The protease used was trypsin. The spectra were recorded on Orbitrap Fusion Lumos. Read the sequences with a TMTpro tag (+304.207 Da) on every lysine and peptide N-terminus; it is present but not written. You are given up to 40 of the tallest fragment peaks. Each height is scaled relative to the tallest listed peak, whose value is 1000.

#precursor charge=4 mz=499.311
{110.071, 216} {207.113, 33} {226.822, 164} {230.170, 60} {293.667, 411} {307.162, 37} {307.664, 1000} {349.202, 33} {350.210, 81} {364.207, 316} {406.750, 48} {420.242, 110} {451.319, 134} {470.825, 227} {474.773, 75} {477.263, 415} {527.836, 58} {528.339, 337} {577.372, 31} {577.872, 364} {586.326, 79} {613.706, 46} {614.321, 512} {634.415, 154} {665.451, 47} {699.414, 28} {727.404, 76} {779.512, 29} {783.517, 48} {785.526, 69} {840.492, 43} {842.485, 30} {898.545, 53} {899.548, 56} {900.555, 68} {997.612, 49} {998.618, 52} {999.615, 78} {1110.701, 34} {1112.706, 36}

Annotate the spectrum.
110.071: imm H
307.664: b3++
364.207: b4++
420.242: b1
451.319: y1
470.825: y3++
477.263: b2
528.339: y4++
577.872: y5++
586.326: a3
614.321: b3
634.415: y6++
699.414: a4
727.404: b4
840.492: b5
997.612: precursor++

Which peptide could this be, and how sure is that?
DGHLIVN(+0.98)GKK
Posterior probability: 99%

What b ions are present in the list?
b1, b2, b3, b4 and b5.

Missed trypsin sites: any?
n = 1; after K9.

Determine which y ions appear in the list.
y1, y3, y4, y5 and y6.